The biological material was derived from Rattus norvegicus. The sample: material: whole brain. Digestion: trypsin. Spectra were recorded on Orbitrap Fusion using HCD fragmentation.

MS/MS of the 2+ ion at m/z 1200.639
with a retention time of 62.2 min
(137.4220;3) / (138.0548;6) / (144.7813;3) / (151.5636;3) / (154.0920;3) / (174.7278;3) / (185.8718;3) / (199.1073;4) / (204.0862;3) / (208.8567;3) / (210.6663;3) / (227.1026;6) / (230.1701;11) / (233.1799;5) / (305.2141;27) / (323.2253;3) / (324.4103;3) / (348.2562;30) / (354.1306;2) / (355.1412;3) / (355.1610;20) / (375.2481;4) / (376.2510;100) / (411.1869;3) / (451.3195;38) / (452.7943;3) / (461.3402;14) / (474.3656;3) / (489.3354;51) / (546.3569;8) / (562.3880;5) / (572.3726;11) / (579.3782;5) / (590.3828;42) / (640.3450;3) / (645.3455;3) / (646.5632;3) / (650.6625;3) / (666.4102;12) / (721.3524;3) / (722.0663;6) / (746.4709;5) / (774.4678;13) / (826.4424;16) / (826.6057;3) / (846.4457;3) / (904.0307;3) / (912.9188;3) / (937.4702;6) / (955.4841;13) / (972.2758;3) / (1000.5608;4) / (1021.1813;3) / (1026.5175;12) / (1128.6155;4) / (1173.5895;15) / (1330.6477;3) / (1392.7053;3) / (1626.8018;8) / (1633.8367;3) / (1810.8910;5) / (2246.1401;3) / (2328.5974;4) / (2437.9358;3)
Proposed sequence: (tmtpro)-AITPSPEQVFAEC(cam)SQK(tmtpro)
Match confidence: 99%
Modified residues: a TMTpro tag on the N-terminus, carbamidomethylation on C13 and a TMTpro tag on K16
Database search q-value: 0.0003
Measured neutral mass: 2399.263 Da
Residues the ladder does not order: P4-S5, P6-E7
Fragment matches: 199.1073 = internal TP, 227.1026 = internal PE, 305.2141 = intact tag, 348.2562 = a1, 355.1610 = internal PEQ, 376.2510 = b1, 411.1869 = internal PSPE, 451.3195 = y1, 461.3402 = a2, 489.3354 = b2, 562.3880 = a3, 572.3726 = b3-H2O, 579.3782 = y2, 590.3828 = b3, 666.4102 = y3, 746.4709 = a5, 774.4678 = b5, 826.4424 = y4, 937.4702 = y5-H2O, 955.4841 = y5, 1000.5608 = b7, 1026.5175 = y6, 1128.6155 = b8, 1173.5895 = y7, 1626.8018 = y11, 1810.8910 = y13